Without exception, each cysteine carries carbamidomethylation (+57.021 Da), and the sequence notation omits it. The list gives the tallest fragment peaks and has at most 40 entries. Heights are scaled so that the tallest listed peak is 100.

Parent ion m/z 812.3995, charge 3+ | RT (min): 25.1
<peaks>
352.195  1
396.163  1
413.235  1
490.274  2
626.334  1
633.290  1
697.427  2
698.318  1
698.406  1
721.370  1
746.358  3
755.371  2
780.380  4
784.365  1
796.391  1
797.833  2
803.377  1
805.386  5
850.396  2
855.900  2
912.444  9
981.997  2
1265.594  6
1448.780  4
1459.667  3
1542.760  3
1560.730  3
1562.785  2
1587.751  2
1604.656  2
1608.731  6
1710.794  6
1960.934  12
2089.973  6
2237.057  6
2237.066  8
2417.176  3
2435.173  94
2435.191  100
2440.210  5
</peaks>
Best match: VVFEHITTKDAADYVRDGNER (prob. 0.90)
Chemical formula: C105H163N31O36; Theoretical neutral mass: 2434.1877 Da; Mass error: -4.5 ppm; Matched intensity: 49%; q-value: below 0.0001; Measured neutral mass: 2434.177 Da; Residues whose order the peaks leave open: T8-D10, A11-V15, R16-R21
Annotation: 633.290 = y11++, 746.358 = y6+, 796.391 = y14-H2O++, 805.386 = y14++, 855.900 = y15++, 912.444 = y16++, 1265.594 = y11+, 1710.794 = y15+, 1960.934 = y17+, 2089.973 = y18+, 2237.057 = y19+, 2435.191 = parent+

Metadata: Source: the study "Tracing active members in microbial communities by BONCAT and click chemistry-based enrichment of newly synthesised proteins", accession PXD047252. The study's record names Saccharomyces cerevisiae and Escherichia coli str. K-12 substr. W3110. Sample details: extract: newly synthesised protein eluate (amino acid-blocked streptavidin beads). The proteins were cleaved with trypsin. Spectrometer: Bruker Daltonics timsTOF series.